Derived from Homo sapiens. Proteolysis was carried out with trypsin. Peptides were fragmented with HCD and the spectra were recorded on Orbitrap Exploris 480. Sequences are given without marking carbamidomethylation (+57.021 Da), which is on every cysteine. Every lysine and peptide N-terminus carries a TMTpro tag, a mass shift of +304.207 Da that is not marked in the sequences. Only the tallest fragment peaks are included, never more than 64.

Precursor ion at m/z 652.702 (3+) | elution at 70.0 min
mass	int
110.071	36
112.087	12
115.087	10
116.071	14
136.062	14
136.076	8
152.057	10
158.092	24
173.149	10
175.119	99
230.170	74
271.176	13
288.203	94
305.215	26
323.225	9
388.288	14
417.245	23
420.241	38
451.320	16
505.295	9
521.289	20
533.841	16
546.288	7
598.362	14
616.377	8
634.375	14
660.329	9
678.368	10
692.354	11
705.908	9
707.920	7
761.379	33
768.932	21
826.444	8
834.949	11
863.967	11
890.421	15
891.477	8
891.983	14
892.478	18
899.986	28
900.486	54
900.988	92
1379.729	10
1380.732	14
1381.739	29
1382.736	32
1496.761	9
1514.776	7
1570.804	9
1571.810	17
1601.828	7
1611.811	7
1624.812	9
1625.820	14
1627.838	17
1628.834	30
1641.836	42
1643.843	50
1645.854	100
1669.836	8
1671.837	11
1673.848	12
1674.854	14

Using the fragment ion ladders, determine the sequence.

The precursor m/z of 652.702 at charge 3+ translates to a neutral mass of 1955.084 Da.

Here is the y series, read from the C-terminus and starting from water plus a proton (19.018):
y1 175.119: +156.101 = R
y2 288.203: +113.084 = L/I
y3 417.245: +129.042 = E
y4 546.288: +129.043 = E
y5 660.329: +114.041 = N
y6 761.379: +101.050 = T
y7 890.421: +129.042 = E
End of the y ladder to MH+: 1065.67 = an unread stretch

We read the b series from the N-terminus, starting from a proton (1.007):
b1 420.241: +419.234 = D with the terminal +304.21
b2 521.289: +101.048 = T
b3 634.375: +113.086 = L/I

Given the precursor mass, the b ion at 634.375 and the y ion at 890.421 break bonds that are 432.30 apart: K(+304.21)

Answer: the peptide is DTLKETNEELR, with calculated mass 1955.082 Da. Telling L from I takes more than these masses.

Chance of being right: 99%
Peak annotations: 112.087: imm R-NH3; 158.092: y1-NH3; 175.119: y1; 271.176: y2-NH3; 288.203: y2; 305.215: cleaved tag; 417.245: y3; 420.241: b1; 521.289: b2; 533.841: b4^2+; 546.288: y4; 598.362: b5^2+; 634.375: b3; 660.329: y5; 705.908: b7^2+; 761.379: y6; 768.932: y10^2+; 826.444: b9-NH3^2+; 834.949: b9^2+; 890.421: y7